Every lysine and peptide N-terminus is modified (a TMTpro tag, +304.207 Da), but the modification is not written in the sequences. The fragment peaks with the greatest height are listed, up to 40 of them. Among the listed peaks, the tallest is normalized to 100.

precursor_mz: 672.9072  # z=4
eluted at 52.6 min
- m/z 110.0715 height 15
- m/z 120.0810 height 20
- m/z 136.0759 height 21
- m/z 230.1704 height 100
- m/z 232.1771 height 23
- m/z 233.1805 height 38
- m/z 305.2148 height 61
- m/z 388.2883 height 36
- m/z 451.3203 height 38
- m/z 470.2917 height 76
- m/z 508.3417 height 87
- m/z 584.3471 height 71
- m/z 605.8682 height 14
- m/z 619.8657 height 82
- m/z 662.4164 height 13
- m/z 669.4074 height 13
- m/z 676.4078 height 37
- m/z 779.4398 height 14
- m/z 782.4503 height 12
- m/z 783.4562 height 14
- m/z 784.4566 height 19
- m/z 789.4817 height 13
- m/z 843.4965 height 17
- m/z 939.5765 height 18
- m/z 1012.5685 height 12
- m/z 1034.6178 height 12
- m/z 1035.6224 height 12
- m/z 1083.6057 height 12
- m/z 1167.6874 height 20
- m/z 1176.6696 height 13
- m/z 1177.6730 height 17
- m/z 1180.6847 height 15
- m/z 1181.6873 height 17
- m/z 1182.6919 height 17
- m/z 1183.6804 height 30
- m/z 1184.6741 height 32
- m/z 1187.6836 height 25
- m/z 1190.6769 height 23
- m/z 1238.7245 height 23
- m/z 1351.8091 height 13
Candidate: KSDVEAIFSKYGK
Chance of being right: 99%
Close rivals: none
Error: -0.3 ppm | Share of listed intensity explained: 52% | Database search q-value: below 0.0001 | Neutral mass: 2687.600 Da | Order taken from the database: K1-D3, V4-E5, F8-Y11
Interpreted peaks: 120.0810 -> imm F, 136.0759 -> imm Y, 305.2148 -> intact tag, 451.3203 -> y1, 470.2917 -> b3^2+, 508.3417 -> y2, 584.3471 -> b5^2+, 619.8657 -> b6^2+, 669.4074 -> y6^2+, 676.4078 -> b7^2+, 784.4566 -> b9-H2O^2+, 939.5765 -> b3, 1167.6874 -> b5, 1238.7245 -> b6, 1351.8091 -> b7

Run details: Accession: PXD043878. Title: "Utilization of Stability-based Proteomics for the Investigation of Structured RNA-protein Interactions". The sample was prepared from Homo sapiens. Sample details: strain: LNCaP; material: nuclear lysate. Peptides were generated by digestion with trypsin. Which instrument and fragmentation? Orbitrap Exploris 480 and HCD.